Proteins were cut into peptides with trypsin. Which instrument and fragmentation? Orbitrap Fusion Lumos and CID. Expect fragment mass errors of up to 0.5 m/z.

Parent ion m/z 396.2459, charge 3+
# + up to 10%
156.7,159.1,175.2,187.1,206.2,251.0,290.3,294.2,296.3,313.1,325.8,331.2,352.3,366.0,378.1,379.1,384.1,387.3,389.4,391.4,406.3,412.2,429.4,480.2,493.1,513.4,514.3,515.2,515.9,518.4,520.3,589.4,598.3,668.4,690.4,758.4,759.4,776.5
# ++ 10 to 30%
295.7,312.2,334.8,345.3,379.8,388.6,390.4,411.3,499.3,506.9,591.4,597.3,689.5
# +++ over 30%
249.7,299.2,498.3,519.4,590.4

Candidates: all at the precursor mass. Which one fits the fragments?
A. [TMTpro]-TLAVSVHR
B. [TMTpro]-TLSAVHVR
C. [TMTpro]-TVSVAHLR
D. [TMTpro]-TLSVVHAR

Option A. Matched ions (b and y): 18 for A, 10 for B, 4 for C and 7 for D.

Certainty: 0.99
Assigned peaks: y2++ (156.7), y1 (175.2), y3++ (206.2), y4++ (249.7), b3++ (295.7), y5++ (299.2), y2 (312.2), y6++ (334.8), b4++ (345.3), b5-H2O++ (379.8), b5++ (388.6), precursor-H2O+++ (390.4), b1 (406.3), y3 (411.3), y3 isotope (412.2), b6-H2O++ (429.4), y4 (498.3), y4 isotope (499.3), b7++ (506.9), b2 (519.4), b2 isotope (520.3), b3 (590.4), b3 isotope (591.4), y5 (597.3), y5 isotope (598.3), y6 (668.4), b4 (689.5), b4 isotope (690.4), b5 (776.5)